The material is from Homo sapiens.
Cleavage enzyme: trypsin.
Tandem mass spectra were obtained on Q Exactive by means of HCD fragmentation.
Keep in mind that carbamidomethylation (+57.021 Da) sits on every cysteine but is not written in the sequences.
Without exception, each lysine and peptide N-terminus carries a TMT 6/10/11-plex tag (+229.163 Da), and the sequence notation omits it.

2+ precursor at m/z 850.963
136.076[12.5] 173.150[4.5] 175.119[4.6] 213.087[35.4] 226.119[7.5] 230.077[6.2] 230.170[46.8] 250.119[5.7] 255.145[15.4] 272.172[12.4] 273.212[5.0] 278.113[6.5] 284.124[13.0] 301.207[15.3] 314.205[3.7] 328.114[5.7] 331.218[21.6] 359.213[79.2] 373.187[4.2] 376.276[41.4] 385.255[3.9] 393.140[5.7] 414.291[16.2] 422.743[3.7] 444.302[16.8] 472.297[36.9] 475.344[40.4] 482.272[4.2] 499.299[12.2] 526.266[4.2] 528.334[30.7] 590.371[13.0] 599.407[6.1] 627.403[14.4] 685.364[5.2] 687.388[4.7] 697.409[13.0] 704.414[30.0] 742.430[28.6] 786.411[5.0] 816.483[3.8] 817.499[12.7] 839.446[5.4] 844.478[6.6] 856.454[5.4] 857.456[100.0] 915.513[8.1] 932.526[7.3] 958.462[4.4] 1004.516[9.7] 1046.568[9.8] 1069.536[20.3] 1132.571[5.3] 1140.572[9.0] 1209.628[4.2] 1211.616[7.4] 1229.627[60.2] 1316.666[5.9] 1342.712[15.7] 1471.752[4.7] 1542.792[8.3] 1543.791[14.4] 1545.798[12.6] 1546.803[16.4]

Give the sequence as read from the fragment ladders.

The precursor sits at m/z 850.963 with charge 2+, so the neutral mass is 1699.911 Da.

Here is the y series, read from the C-terminus and starting from water plus a proton (19.018):
y1 175.119: +156.101 = R
y2 272.172: +97.053 = P
y3 385.255: +113.083 = L/I
y4 499.299: +114.044 = N
y? 685.364: +186.065 = a gap that may be W, or A + D, or E + G (this step gives no order)
y? 786.411: +101.047 = T
y? 1004.516: +218.105 = a gap that may be A + F (this step gives no order)
y? 1132.571: +128.055 = Q
y? 1229.627: +97.056 = P
y? 1342.712: +113.085 = L/I
The last y ion falls 358.21 short of MH+, which corresponds to E with the terminal +229.16

For the b series, read from the N-terminus and start from a proton (1.007):
b1 359.213: +358.206 = E with the terminal +229.16
b2 472.297: +113.084 = L/I
b4 697.409: +225.112 = a gap that may be P + Q (this step gives no order)
b5 844.478: +147.069 = F
b6 915.513: +71.035 = A
b? 1316.666: +401.153 = a gap that this step does not resolve
Going from the last b ion to the whole peptide (MH+ minus water): 366.24 = a gap that this step does not resolve

These steps get as far as ELPQFAT[186.065]NLPR, leaving the gaps open. Any L could be I.

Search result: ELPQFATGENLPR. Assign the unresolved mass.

GE weighs 186.064, for the gap of 186.065.
Total: 1699.910 Da calculated, 1699.911 Da from the precursor.

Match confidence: 0.99
Peak identities:
* 175.119 = y1
* 226.119 = int PQ
* 230.170 = cleaved tag
* 255.145 = y2-NH3
* 272.172 = y2
* 331.218 = a1
* 359.213 = b1
* 373.187 = int PQF
* 385.255 = y3
* 444.302 = a2
* 472.297 = b2
* 482.272 = y4-NH3
* 499.299 = y4
* 685.364 = y6
* 697.409 = b4
* 786.411 = y7
* 816.483 = a5
* 844.478 = b5
* 915.513 = b6
* 1004.516 = y9
* 1132.571 = y10
* 1211.616 = y11-H2O
* 1229.627 = y11
* 1316.666 = b10
* 1342.712 = y12